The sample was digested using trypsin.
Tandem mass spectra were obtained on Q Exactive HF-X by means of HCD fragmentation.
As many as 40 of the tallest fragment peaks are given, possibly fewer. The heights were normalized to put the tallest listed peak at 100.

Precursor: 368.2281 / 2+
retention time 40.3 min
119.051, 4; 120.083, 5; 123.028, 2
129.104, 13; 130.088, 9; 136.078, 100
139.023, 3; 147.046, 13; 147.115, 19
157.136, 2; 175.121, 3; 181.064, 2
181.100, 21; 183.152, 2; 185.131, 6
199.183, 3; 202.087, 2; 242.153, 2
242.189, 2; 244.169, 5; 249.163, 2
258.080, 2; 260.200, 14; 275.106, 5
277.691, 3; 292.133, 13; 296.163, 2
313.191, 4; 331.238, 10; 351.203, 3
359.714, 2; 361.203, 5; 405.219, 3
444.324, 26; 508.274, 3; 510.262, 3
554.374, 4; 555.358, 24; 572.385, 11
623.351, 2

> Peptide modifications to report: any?
No, none to report.

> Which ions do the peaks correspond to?
y1 +K 147.115
y2 +L 260.200
y3 +A 331.238
y4 +L 444.324
b3 +AGY 292.133
b4 +L 405.219
y1-H2O 129.104
y1-NH3 130.088
y2-H2O 242.189
p-NH3++ 359.714
LA-CO internal 157.136
LA internal 185.131
immonium Y 136.078

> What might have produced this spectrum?
1) AGYLALK 98%

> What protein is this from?
Phenylalanine--tRNA ligase beta subunit (pheT, A0A1D2L887, Brochothrix thermosphacta), residues 530 to 536.